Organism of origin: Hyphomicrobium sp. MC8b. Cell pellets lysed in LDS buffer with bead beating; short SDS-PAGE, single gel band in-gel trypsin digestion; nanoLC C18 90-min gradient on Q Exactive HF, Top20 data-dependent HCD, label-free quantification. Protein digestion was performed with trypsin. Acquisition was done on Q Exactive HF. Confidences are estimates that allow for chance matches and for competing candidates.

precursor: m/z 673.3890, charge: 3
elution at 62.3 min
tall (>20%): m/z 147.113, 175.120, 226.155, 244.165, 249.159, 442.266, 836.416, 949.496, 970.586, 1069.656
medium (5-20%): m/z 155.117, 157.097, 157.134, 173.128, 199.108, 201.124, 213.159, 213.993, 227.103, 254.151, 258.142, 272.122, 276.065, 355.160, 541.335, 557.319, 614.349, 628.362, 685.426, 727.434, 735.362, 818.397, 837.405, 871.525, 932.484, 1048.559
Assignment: KYATVGDTIVVSVKEAIPK (firm)
Mods: none
Formula: C92H156N22O28
Calculated monoisotopic mass: 2017.1459 Da
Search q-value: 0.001
Precursor neutral mass: 2017.145 Da
Residues the ladder does not order: K1-D7, S12-V13, E15-I17
Labelled peaks:
147.11	y1+
244.17	y2+
557.32	y5+
685.43	y6+
871.53	y8+
970.59	y9+
1069.66	y10+
735.36	b7+
836.42	b8+
949.50	b9+
1048.56	b10+
226.16	y2-H2O+
818.40	b8-H2O+
932.48	b9-NH3+
157.10	internal-VG
173.13	internal-TV-CO
201.12	internal-TV
213.16	internal-IV
258.14	internal-KE
272.12	internal-VGD
442.27	internal-KEAI